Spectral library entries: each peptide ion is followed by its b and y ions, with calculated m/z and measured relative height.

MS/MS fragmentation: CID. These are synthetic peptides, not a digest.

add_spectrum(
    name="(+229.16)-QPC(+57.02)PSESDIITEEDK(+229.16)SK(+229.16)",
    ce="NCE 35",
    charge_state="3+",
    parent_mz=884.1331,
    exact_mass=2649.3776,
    x=[358.229, 376.276, 410.786, 455.282, 463.308, 468.300, 532.821, 597.343, 615.312, 647.866, 704.408, 712.365, 760.950, 799.397, 818.464, 820.566, 861.980, 926.501, 928.440, 935.593, 970.017, 1015.472, 1018.544, 1064.635, 1094.546, 1098.559, 1130.499, 1138.062, 1147.085, 1193.678, 1243.583, 1294.725, 1356.667, 1407.810, 1520.894, 1586.757, 1715.800, 1830.827],
    abundance=[180, 90, 210, 10, 40, 30, 40, 20, 80, 70, 60, 100, 170, 20, 40, 130, 130, 10, 30, 100, 20, 20, 140, 40, 50, 30, 120, 70, 1000, 40, 30, 60, 20, 40, 30, 20, 10, 70],
    assignment=["b1", "y1", "y3^2", "b2", "y2", "y4^2", "y5^2", "y6^2", "b3", "y7^2", "y8^2", "b4", "y9^2", "b5", "y10^2", "y3", "y11^2", "y12^2", "b6", "y4", "y13^2", "b7", "y14^2", "y5", "b15^2", "y15^2", "b8", "b16^2", "y16^2", "y6", "b9", "y7", "b10", "y8", "y9", "b12", "b13", "b14"]
)

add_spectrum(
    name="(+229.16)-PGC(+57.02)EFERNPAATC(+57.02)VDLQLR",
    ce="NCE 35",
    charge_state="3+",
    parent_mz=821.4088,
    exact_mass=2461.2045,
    x=[288.203, 384.244, 416.262, 529.346, 544.275, 553.269, 573.800, 610.290, 622.327, 644.373, 658.816, 673.318, 694.335, 729.854, 743.441, 757.399, 780.377, 860.393, 895.454, 903.472, 909.927, 949.429, 959.976, 967.440, 1004.519, 1023.982, 1039.991, 1068.502, 1075.556, 1088.012, 1105.530, 1144.554, 1146.594, 1219.573, 1243.646, 1357.689],
    abundance=[10, 10, 10, 490, 30, 130, 20, 130, 10, 50, 40, 130, 100, 170, 70, 200, 50, 70, 140, 60, 60, 110, 50, 1000, 80, 80, 20, 30, 100, 180, 20, 160, 60, 20, 120, 40],
    assignment=["y2", "b2", "y3", "y4", "b3", "b7^2", "y10^2", "b8^2", "y11^2", "y5", "b9^2", "b4", "b10^2", "b11^2", "y6", "y13^2", "b12^2", "b13^2", "y15^2", "y7", "b14^2", "b6", "y16^2", "b15^2", "y8", "b16^2", "y17^2", "y18^2", "y9", "b17^2", "b7", "b18^2", "y10", "b8", "y11", "y12"]
)

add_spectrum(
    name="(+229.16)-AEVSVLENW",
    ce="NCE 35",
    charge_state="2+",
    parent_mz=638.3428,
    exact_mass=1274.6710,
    x=[205.097, 301.207, 319.140, 430.250, 448.183, 529.318, 561.267, 616.350, 660.335, 715.419, 747.367, 828.503, 846.436, 957.545, 1071.588],
    abundance=[123, 49, 494, 148, 198, 271, 370, 543, 62, 815, 62, 790, 37, 1000, 383],
    assignment=["y1", "b1", "y2", "b2", "y3", "b3", "y4", "b4", "y5", "b5", "y6", "b6", "y7", "b7", "b8"]
)

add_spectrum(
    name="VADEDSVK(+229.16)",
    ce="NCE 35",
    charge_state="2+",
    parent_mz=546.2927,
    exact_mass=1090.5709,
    x=[171.113, 286.140, 339.205, 376.276, 403.727, 415.182, 461.240, 475.344, 496.759, 530.209, 562.376, 617.241, 677.403, 716.310, 806.446, 921.473],
    abundance=[20, 30, 10, 1000, 30, 90, 80, 260, 70, 240, 230, 110, 200, 300, 70, 120],
    assignment=["b2", "b3", "y4^2", "y1", "y5^2", "b4", "y6^2", "y2", "y7^2", "b5", "y3", "b6", "y4", "b7", "y5", "y6"]
)

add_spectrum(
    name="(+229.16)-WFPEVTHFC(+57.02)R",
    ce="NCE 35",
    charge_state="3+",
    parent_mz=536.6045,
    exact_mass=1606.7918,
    x=[175.119, 310.142, 335.150, 360.666, 410.200, 416.250, 482.218, 523.248, 563.318, 596.782, 619.277, 637.332, 660.371, 717.347, 720.325, 789.413, 819.393, 888.482, 948.436, 989.529, 1045.488],
    abundance=[170, 580, 170, 460, 260, 140, 990, 380, 830, 70, 1000, 90, 410, 190, 610, 1000, 240, 350, 50, 210, 30],
    assignment=["y1", "y4^2", "y2", "y5^2", "y6^2", "b1", "y3", "y8^2", "b2", "y9^2", "y4", "b8^2", "b3", "b9^2", "y5", "b4", "y6", "b5", "y7", "b6", "y8"]
)

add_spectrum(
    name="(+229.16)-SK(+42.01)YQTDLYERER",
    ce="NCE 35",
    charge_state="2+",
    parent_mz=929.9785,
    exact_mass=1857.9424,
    x=[304.162, 317.202, 460.263, 487.308, 589.305, 650.371, 752.369, 771.881, 778.430, 842.923, 865.453, 879.477, 980.480, 994.504, 1081.527, 1107.588, 1209.586, 1270.652, 1372.649, 1399.694, 1555.795, 1684.838],
    abundance=[40, 20, 70, 80, 10, 70, 20, 30, 160, 360, 780, 90, 30, 1000, 20, 50, 10, 40, 30, 120, 30, 120],
    assignment=["y2", "b1", "y3", "b2", "y4", "b3", "y5", "y11^2", "b4", "b11^2", "y6", "b5", "y7", "b6", "y8", "b7", "y9", "b8", "y10", "b9", "b10", "b11"]
)

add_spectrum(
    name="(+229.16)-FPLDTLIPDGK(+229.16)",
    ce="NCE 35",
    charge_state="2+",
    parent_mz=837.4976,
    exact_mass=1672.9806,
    x=[376.276, 377.239, 433.297, 474.291, 548.324, 587.375, 645.377, 649.382, 702.402, 758.461, 803.450, 871.545, 916.534, 972.593, 1029.618, 1087.620, 1200.704, 1241.698, 1297.756, 1298.719],
    abundance=[60, 310, 930, 20, 30, 50, 1000, 30, 690, 170, 90, 60, 230, 480, 610, 40, 10, 470, 390, 320],
    assignment=["y1", "b1", "y2", "b2", "y3", "b3", "y4", "y10^2", "b4", "y5", "b5", "y6", "b6", "y7", "b7", "y8", "y9", "b9", "y10", "b10"]
)

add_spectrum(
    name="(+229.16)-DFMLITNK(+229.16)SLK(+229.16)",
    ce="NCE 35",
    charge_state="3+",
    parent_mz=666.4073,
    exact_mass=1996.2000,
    x=[345.197, 376.276, 467.328, 489.360, 492.266, 524.350, 574.874, 576.392, 623.306, 631.416, 687.958, 711.415, 736.390, 753.478, 754.931, 811.473, 827.012, 849.474, 933.650, 950.522, 1047.693, 1064.565, 1148.740, 1261.824],
    abundance=[375, 375, 175, 225, 250, 250, 800, 550, 475, 475, 450, 425, 600, 450, 325, 300, 1000, 400, 75, 100, 75, 50, 150, 50],
    assignment=["b1", "y1", "y4^2", "y2", "b2", "y5^2", "y6^2", "y3", "b3", "y7^2", "y8^2", "b8^2", "b4", "y9^2", "b9^2", "b10^2", "y10^2", "b5", "y4", "b6", "y5", "b7", "y6", "y7"]
)

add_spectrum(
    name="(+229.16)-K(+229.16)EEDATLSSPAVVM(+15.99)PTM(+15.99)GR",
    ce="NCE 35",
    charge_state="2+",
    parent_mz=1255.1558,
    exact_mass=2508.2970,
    x=[716.471, 845.513, 960.540, 961.945, 1177.570, 1419.773, 1549.771, 1686.931, 1786.000],
    abundance=[91, 91, 1000, 273, 91, 91, 182, 91, 91],
    assignment=["b2", "b3", "b4", "y18^2", "y11", "b9", "y15", "b12", "b13"]
)

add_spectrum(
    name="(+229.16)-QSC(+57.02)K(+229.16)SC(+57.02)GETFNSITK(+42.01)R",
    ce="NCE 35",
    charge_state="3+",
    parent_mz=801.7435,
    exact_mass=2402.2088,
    x=[280.182, 345.224, 358.229, 380.719, 445.261, 446.272, 454.253, 481.778, 504.777, 525.294, 559.356, 569.299, 597.809, 605.291, 633.820, 646.388, 677.825, 698.342, 721.341, 748.866, 760.431, 822.400, 879.421, 899.970, 907.500, 922.937, 962.549, 979.479, 979.985, 1008.547, 1023.501, 1030.003, 1049.581, 1115.056, 1137.590, 1194.611, 1209.612, 1266.634, 1354.642, 1395.676, 1441.674, 1496.724],
    abundance=[20, 190, 160, 30, 100, 190, 20, 90, 60, 130, 220, 90, 60, 290, 280, 270, 110, 920, 80, 500, 680, 230, 590, 160, 360, 740, 100, 290, 490, 660, 1000, 390, 20, 600, 160, 200, 50, 20, 110, 20, 100, 20],
    assignment=["y4^2", "y2", "b1", "y6^2", "b2", "y3", "y7^2", "b4^2", "y8^2", "b5^2", "y4", "y9^2", "y10^2", "b3", "b7^2", "y5", "y11^2", "b8^2", "y12^2", "b9^2", "y6", "b10^2", "b11^2", "y13^2", "y7", "b12^2", "b4", "b13^2", "y14^2", "y8", "y15^2", "b14^2", "b5", "b15^2", "y9", "y10", "b6", "b7", "y11", "b8", "y12", "b9"]
)

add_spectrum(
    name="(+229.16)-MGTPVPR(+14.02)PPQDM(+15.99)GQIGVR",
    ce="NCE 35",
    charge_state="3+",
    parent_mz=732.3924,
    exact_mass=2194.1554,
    x=[222.650, 315.190, 331.209, 361.211, 418.232, 444.293, 446.221, 491.789, 510.251, 519.280, 540.315, 558.777, 572.352, 588.842, 607.303, 616.333, 629.373, 652.871, 692.362, 710.384, 715.401, 740.888, 776.408, 783.902, 812.413, 812.454, 838.949, 876.442, 889.473, 891.435, 917.983, 932.984, 961.495, 982.571, 1011.029, 1019.494, 1079.623, 1116.547, 1176.676, 1213.599],
    abundance=[140, 20, 20, 150, 150, 40, 10, 170, 20, 410, 20, 30, 50, 50, 190, 30, 80, 30, 80, 1000, 350, 20, 520, 30, 20, 50, 280, 130, 100, 40, 470, 90, 90, 30, 150, 270, 10, 20, 10, 90],
    assignment=["y4^2", "y6^2", "y3", "b1", "b2", "y4", "y8^2", "b7^2", "y9^2", "b3", "b8^2", "y10^2", "y5", "b9^2", "y11^2", "b4", "y6", "b10^2", "y12^2", "b11^2", "b5", "y13^2", "y7", "b12^2", "b13^2", "b6", "y15^2", "b14^2", "y16^2", "y8", "y17^2", "b15^2", "b16^2", "b7", "b17^2", "y9", "b8", "y10", "b9", "y11"]
)

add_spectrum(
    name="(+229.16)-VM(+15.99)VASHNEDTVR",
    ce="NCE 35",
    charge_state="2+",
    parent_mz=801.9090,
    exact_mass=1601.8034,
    x=[274.187, 329.239, 375.235, 435.707, 476.274, 490.262, 514.741, 557.282, 564.276, 575.342, 614.795, 619.305, 637.793, 646.380, 665.319, 714.853, 733.412, 870.471, 957.438, 984.513, 1028.476, 1113.556, 1127.544, 1228.583, 1274.579, 1329.631, 1428.699],
    abundance=[50, 410, 1000, 10, 240, 410, 20, 90, 10, 210, 20, 100, 110, 260, 130, 110, 310, 330, 470, 70, 520, 270, 270, 840, 320, 40, 190],
    assignment=["y2", "b1", "y3", "y7^2", "b2", "y4", "y9^2", "b8^2", "y10^2", "b3", "b9^2", "y5", "y11^2", "b4", "b10^2", "b11^2", "b5", "b6", "y8", "b7", "y9", "b8", "y10", "b9", "y11", "b10", "b11"]
)

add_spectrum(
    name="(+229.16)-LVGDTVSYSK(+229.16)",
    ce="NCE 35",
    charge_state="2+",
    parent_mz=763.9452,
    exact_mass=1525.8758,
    x=[343.254, 376.276, 442.323, 463.308, 499.344, 614.371, 626.371, 713.403, 715.419, 812.472, 814.487, 901.519, 913.519, 1028.546, 1064.583, 1085.568, 1151.615, 1184.636],
    abundance=[320, 110, 260, 210, 70, 1000, 180, 380, 170, 140, 180, 100, 890, 90, 60, 490, 70, 410],
    assignment=["b1", "y1", "b2", "y2", "b3", "b4", "y3", "y4", "b5", "y5", "b6", "b7", "y6", "y7", "b8", "y8", "b9", "y9"]
)

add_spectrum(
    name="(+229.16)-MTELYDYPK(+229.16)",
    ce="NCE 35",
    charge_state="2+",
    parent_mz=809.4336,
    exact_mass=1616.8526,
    x=[361.211, 376.276, 462.258, 473.328, 591.301, 636.392, 704.385, 751.419, 867.448, 914.482, 982.475, 1027.566, 1145.539, 1156.609, 1257.656],
    abundance=[40, 210, 20, 260, 160, 660, 150, 80, 80, 100, 1000, 90, 180, 40, 90],
    assignment=["b1", "y1", "b2", "y2", "b3", "y3", "b4", "y4", "b5", "y5", "b6", "y6", "b7", "y7", "y8"]
)